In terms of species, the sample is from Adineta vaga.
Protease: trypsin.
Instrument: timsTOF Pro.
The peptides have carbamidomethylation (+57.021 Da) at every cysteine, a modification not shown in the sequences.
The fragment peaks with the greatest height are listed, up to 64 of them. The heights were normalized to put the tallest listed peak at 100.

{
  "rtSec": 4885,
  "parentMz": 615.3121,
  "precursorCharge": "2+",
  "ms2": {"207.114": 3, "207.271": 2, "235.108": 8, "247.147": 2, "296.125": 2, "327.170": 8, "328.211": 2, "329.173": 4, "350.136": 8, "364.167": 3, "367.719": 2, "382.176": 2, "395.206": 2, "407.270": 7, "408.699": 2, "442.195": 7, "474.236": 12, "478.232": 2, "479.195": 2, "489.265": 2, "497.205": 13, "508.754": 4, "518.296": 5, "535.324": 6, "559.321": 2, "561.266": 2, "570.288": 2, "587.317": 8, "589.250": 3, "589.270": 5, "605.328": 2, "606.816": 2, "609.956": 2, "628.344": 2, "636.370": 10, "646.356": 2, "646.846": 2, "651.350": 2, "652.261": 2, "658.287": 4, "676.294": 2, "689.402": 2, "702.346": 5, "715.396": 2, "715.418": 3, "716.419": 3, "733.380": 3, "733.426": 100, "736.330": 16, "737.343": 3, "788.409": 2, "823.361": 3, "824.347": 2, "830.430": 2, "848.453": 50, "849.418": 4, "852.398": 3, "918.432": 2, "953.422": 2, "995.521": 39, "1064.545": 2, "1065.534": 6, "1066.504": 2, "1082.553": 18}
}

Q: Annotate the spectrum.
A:
| m/z | ion |
|---|---|
| 407.270 | y3 |
| 535.324 | y4 |
| 636.370 | y5 |
| 733.426 | y6 |
| 848.453 | y7 |
| 995.521 | y8 |
| 1082.553 | y9 |
| 235.108 | b2 |
| 382.176 | b3 |
| 497.205 | b4 |
| 823.361 | b7 |
| 518.296 | y4-NH3 |
| 715.418 | y6-H2O |
| 830.430 | y7-H2O |
| 489.265 | y8-H2O^2 |
| 1064.545 | y9-H2O |
| 1065.534 | y9-NH3 |
| 364.167 | b3-H2O |
| 479.195 | b4-H2O |
| 207.114 | a2 |
| 327.170 | int. PTQ |
| 350.136 | int. SFD |
| 442.195 | int. DPTQ |
| 474.236 | int. PTQF |
| 587.317 | int. PTQFI |

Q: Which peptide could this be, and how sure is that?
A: FSFDPTQFIK
Assignment confidence: 0.99

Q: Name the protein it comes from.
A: Beta'-coat protein (B5AH80), residues 880 to 889; number of other genes with the same peptide: 3.

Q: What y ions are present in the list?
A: y3, y4, y5, y6, y7, y8 and y9.